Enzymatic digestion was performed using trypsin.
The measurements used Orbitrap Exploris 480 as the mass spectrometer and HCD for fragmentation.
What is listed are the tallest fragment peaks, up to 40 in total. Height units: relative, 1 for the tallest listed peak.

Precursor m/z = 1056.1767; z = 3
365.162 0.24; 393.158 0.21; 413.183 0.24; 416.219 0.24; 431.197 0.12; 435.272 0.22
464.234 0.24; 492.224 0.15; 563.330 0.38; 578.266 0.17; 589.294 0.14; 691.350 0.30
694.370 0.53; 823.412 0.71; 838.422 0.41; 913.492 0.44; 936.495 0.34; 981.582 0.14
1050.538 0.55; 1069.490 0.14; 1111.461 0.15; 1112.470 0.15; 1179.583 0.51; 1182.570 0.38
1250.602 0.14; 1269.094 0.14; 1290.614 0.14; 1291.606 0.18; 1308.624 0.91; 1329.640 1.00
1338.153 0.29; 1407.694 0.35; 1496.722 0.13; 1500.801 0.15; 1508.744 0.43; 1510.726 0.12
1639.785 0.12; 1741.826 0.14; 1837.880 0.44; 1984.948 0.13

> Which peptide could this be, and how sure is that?
GMGFVPQTHNIFPTMTVEENLEMGAFIR
Reliability: very high

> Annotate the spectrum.
a4 365.162, b4 393.158, internal-PTMT 431.197, y3 435.272, a5 464.234, b5 492.224, y5 563.330, internal-PQTHN 578.266, internal-PQTHNI 691.350, y6 694.370, y7 823.412, y8 936.495, y9 1050.538, b10 1069.490, y10 1179.583, b11 1182.570, y11-H2O 1290.614, y11-NH3 1291.606, y11 1308.624, b12 1329.640, y23++ 1338.153, y12 1407.694, y13 1508.744, b14-NH3 1510.726, y14 1639.785, b16-H2O 1741.826, y16 1837.880, y17 1984.948